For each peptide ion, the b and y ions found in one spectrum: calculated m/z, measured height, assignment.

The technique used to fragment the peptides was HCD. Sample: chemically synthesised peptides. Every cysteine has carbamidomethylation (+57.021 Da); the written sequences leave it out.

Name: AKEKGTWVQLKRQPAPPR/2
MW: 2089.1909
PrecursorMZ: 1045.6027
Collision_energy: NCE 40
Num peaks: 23
175.119 69 y1
200.139 56 b2
272.172 31 y2
329.182 50 b3
369.224 94 y3
440.262 12 y4
457.277 25 b4
514.298 19 b5
537.314 88 y5
645.394 12 y11^2+
665.373 50 y6
738.433 25 y12^2+
777.449 12 b13^2+
801.425 12 b7
817.468 25 y14^2+
861.494 19 b15^2+
881.515 100 y15^2+
900.494 25 b8
946.037 19 y16^2+
1028.552 38 b9
1141.636 12 b10
1425.833 19 b12
1721.981 19 b15

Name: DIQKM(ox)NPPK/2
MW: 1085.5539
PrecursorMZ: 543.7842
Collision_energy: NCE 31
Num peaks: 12
229.118 32 b2
244.166 46 y2
341.218 100 y3
357.177 18 b3
429.729 60 y7^2+
455.261 25 y4
486.271 70 y8^2+
602.297 37 y5
730.392 81 y6
746.350 56 b6
843.403 12 b7
858.450 53 y7

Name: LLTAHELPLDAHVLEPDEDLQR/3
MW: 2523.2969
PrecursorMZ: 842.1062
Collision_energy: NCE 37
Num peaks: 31
175.119 26 y1
227.175 22 b2
303.178 4 y2
328.223 9 b3
416.262 57 y3
438.253 3 b8^2+
531.289 15 y4
536.319 12 b5
656.356 13 b12^2+
660.331 46 y5
665.362 40 b6
675.836 3 y11^2+
705.891 3 b13^2+
762.433 3 b14^2+
775.358 6 y6
778.446 44 b7
872.411 100 y7
873.936 6 y15^2+
875.480 10 b16^2+
930.479 3 y16^2+
988.583 4 b9
1001.453 28 y8
1063.529 1 y18^2+
1103.609 18 b10
1114.537 82 y9
1174.647 40 b11
1213.606 34 y10
1350.665 7 y11
1421.702 4 y12
1536.729 1 y13
1746.866 6 y15

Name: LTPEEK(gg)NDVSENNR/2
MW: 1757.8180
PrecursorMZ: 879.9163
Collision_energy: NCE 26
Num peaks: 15
215.139 2 b2
403.205 2 y3
532.247 1 y4
619.279 6 y5
659.803 2 y10^2+
718.348 3 y6
772.850 100 y12^2+
812.415 1 b6
823.374 6 y13^2+
833.375 2 y7
947.418 5 y8
1140.553 2 b9
1189.556 3 y9
1318.598 3 y10
1544.694 2 y12

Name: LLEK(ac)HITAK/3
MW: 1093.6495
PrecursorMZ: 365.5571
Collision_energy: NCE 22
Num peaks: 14
147.113 5 y1
218.150 3 y2
227.175 9 b2
285.174 1 y5^2+
319.198 8 y3
332.195 1 b5^2+
370.227 14 y6^2+
432.282 6 y4
434.748 53 y7^2+
491.290 100 y8^2+
569.341 9 y5
663.382 3 b5
739.446 8 y6
868.489 2 y7

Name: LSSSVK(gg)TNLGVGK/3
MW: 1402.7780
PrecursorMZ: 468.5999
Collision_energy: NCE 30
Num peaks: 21
147.113 18 y1
201.123 48 b2
204.134 86 y2
237.158 1 y5^2+
303.203 20 y3
344.703 2 y7^2+
360.224 82 y4
375.187 3 b4
465.772 37 y8^2+
473.308 39 y5
474.256 3 b5
515.306 35 y9^2+
558.822 19 y10^2+
587.351 38 y6
602.338 20 y11^2+
645.854 23 y12^2+
688.399 100 y7
716.394 4 b6
930.537 49 y8
1029.605 9 y9
1116.637 4 y10

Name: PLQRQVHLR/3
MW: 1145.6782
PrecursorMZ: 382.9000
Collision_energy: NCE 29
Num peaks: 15
175.119 17 y1
211.144 3 b2
213.135 2 y3^2+
288.203 6 y2
312.185 3 b5^2+
404.749 4 y6^2+
425.262 12 y3
430.248 2 b7^2+
468.778 52 y7^2+
495.304 3 b4
524.330 3 y4
525.320 100 y8^2+
623.362 2 b5
652.389 5 y5
722.431 2 b6

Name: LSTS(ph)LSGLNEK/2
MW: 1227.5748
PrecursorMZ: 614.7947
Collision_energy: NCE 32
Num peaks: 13
147.113 21 y1
201.123 35 b2
276.155 8 y2
302.171 2 b3
390.198 24 y3
503.282 5 y4
558.253 4 y10^2+
560.304 39 y5
647.336 100 y6
760.420 26 y7
927.418 13 y8
1028.466 4 y9
1115.498 14 y10

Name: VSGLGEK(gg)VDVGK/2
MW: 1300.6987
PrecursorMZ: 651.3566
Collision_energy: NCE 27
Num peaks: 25
147.113 6 y1
187.108 12 b2
204.134 34 y2
244.129 18 b3
303.203 27 y3
357.213 8 b4
414.235 3 b5
418.230 24 y4
473.254 16 y8^2+
517.298 16 y5
529.796 21 y9^2+
543.277 3 b6
558.306 54 y10^2+
601.822 66 y11^2+
759.436 21 y6
785.415 9 b7
884.484 8 b8
888.479 16 y7
945.500 100 y8
999.511 20 b9
1058.584 8 y9
1098.579 18 b10
1115.605 27 y10
1155.600 4 b11
1202.638 11 y11

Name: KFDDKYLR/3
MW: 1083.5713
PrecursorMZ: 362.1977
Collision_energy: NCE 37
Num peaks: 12
175.119 82 y1
276.171 2 b2
288.203 70 y2
290.184 5 y4^2+
347.698 6 y5^2+
391.198 4 b3
405.211 3 y6^2+
451.266 100 y3
506.225 2 b4
579.361 24 y4
694.388 10 y5
809.415 10 y6